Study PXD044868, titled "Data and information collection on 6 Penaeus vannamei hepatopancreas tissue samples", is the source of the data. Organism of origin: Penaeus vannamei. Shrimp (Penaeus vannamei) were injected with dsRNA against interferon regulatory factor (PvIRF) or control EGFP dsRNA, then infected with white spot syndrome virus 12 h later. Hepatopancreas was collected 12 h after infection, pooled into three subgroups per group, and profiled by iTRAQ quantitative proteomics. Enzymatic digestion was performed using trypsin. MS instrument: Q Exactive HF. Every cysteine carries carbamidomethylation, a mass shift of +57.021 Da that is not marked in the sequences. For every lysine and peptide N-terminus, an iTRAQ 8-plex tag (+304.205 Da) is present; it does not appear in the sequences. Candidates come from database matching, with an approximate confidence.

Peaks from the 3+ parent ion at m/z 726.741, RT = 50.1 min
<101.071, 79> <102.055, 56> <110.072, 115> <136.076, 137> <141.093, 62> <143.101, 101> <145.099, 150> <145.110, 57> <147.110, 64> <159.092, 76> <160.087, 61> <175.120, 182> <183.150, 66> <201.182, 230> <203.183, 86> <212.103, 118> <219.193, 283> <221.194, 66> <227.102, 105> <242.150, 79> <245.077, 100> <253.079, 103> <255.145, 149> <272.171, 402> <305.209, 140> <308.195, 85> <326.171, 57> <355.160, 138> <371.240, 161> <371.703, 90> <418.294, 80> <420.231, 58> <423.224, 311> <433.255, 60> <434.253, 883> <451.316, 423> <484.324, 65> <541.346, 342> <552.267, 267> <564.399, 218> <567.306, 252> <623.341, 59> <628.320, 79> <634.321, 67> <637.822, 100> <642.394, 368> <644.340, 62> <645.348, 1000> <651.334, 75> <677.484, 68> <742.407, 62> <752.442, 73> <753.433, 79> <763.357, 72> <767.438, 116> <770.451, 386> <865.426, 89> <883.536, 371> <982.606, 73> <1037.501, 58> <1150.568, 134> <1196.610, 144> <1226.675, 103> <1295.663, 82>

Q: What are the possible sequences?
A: EPNPPIDEVIQTGIVPR [99%]

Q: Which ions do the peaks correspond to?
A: {"645.348": "b3", "434.253": "b1", "272.171": "y2", "770.451": "y7", "883.536": "y8", "642.394": "y6", "541.346": "y5", "423.224": "internal PPID", "552.267": "internal PPIDE", "175.120": "y1", "371.240": "y3", "255.145": "y2-NH3", "1196.610": "b8", "212.103": "internal PN", "767.438": "y14(2+)", "1226.675": "y11", "245.077": "internal DE", "308.195": "internal PPI", "628.320": "b3-NH3", "101.071": "imm. Q", "242.150": "internal IQ", "651.334": "internal PPIDEV", "982.606": "y9", "752.442": "y7-H2O", "634.321": "internal PNPPID", "484.324": "y4", "742.407": "b4", "326.171": "internal PID", "102.055": "imm. E"}

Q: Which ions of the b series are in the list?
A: b1, b3, b4 and b8.

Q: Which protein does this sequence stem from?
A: non-specific serine/threonine protein kinase (C7M84_022126, A0A3R7PWA8), residues 1121 to 1137.

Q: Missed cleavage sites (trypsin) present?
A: No missed sites.

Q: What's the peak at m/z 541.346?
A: What appears at m/z 541.346 is y5, namely the last 5 residues (GIVPR), charge 1+.